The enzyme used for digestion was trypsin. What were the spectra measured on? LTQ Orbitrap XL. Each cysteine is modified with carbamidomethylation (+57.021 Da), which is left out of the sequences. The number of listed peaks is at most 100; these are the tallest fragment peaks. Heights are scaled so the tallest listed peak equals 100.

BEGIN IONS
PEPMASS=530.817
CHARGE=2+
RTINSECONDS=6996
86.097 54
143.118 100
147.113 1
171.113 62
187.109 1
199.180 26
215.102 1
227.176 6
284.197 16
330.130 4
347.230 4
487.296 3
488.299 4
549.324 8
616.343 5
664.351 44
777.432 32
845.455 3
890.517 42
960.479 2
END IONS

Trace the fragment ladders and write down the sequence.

The precursor sits at m/z 530.817 with charge 2+, so the neutral mass is 1059.619 Da.

Series: y; read from: C-terminus; start: water plus a proton (19.018):
y1 147.113: +128.095 = K
y3 347.230: +200.117 = perhaps L/I + S, or T + V (order unknown)
y5 549.324: +202.094 = perhaps A + M, or T + T (order unknown)
y6 664.351: +115.027 = D
y7 777.432: +113.081 = L/I
y8 890.517: +113.085 = L/I
MH+ minus the last y ion: 170.11 = perhaps A + V, or G + L/I (order unknown)

b ions, from the N-terminus, starting at a proton (1.007):
b2 171.113: +170.106 = perhaps A + V, or G + L/I (order unknown)
b3 284.197: +113.084 = L/I

Combined: (170.106 Da)LLD(202.094 Da)(200.117 Da)K. These steps give only the mass of each gap. L = Leu or Ile.

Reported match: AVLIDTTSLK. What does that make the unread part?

AV accounts for the 170.106 gap (calc. 170.106).
TT accounts for the 202.094 gap (calc. 202.095).
SL accounts for the 200.117 gap (calc. 200.116).
The peptide's calculated mass is 1059.618 Da.

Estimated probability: 99%
Labelled peaks: 147.113 is y1; 347.230 is y3; 549.324 is y5; 664.351 is y6; 777.432 is y7; 890.517 is y8; 171.113 is b2; 284.197 is b3; 143.118 is a2; 199.180 is int LI-CO; 227.176 is int LI; 86.097 is imm(L/I)